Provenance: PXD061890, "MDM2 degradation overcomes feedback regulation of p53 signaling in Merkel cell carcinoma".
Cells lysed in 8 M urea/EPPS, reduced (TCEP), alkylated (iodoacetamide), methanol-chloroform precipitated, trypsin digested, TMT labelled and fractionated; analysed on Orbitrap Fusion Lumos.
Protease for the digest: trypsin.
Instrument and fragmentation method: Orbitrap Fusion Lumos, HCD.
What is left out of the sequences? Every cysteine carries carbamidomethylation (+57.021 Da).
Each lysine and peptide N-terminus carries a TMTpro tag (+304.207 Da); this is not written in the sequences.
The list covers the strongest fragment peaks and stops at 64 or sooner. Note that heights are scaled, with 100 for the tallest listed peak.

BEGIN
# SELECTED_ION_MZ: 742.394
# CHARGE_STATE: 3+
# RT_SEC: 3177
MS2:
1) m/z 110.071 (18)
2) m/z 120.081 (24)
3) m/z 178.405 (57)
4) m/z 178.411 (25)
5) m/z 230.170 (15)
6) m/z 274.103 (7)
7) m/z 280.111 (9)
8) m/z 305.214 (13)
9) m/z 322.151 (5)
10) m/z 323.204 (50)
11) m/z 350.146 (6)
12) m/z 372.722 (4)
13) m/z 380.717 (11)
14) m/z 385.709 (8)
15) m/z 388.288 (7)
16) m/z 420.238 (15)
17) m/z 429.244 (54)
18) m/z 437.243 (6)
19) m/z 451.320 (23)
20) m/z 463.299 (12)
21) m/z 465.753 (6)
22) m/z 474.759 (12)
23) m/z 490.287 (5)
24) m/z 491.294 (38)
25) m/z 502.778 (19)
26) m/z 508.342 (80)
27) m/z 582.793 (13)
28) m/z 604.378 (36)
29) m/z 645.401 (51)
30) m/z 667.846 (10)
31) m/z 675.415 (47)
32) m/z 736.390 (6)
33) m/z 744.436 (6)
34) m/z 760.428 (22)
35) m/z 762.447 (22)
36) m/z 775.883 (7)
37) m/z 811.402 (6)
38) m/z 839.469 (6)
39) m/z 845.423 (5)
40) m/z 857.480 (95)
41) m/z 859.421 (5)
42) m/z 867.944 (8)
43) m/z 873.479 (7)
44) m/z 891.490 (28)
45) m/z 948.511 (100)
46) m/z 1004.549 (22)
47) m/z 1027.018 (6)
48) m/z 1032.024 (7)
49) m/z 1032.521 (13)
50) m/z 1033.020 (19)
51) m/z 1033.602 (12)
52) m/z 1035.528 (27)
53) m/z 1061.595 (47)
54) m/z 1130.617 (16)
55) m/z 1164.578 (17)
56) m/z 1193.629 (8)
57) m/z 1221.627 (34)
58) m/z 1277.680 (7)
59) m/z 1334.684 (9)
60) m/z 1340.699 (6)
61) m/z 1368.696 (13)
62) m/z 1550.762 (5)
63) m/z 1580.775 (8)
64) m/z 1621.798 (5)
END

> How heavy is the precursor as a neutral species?
A neutral mass of 2224.160 Da follows from (m/z − 1.00728) × 3.

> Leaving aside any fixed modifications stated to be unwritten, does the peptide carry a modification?
The answer is no.

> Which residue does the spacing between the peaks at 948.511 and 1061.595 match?
Gap: 113.084 | Match: leucine or isoleucine (L/I) | Residue mass: 113.084

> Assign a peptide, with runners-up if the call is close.
* WLASEGICFPDHGK - very strong

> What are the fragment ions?
* 948.511 = b6
* 857.480 = y5
* 508.342 = y2
* 429.244 = y5^2+
* 645.401 = y3
* 323.204 = y3^2+
* 1061.595 = b7
* 675.415 = b3
* 491.294 = b1
* 604.378 = b2
* 1221.627 = b8
* 891.490 = b5
* 120.081 = immonium F
* 451.320 = y1
* 762.447 = b4
* 1004.549 = y6
* 760.428 = y4
* 502.778 = y6^2+
* 110.071 = immonium H
* 1164.578 = y7
* 420.238 = y5-H2O^2+
* 305.214 = intact tag
* 582.793 = y7^2+
* 1368.696 = b9
* 463.299 = a1
* 1033.602 = a7
* 380.717 = y4^2+
* 667.846 = y9^2+
* 1334.684 = y9
* 867.944 = y13^2+
* 1580.775 = b11
* 1193.629 = a8
* 274.103 = int SEG
* 775.883 = y11^2+
* 873.479 = b5-H2O
* 1340.699 = a9
* 744.436 = b4-H2O
* 839.469 = y5-H2O
* 811.402 = y12^2+
* 350.146 = int PDH
* 736.390 = p-H2O^3+
* 1621.798 = y12
* 1550.762 = y11
* 859.421 = b12^2+

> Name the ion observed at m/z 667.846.
Assignment for m/z 667.846: y9^2+, i.e. the last 9 residues (GICFPDHGK), charge 2+.

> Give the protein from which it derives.
Thrombospondin type-1 domain-containing protein 7B (THSD7B, Q9C0I4), residues 545 to 558.

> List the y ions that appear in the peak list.
y1, y2, y3, y4, y5, y6, y7, y9, y11, y12 and y13.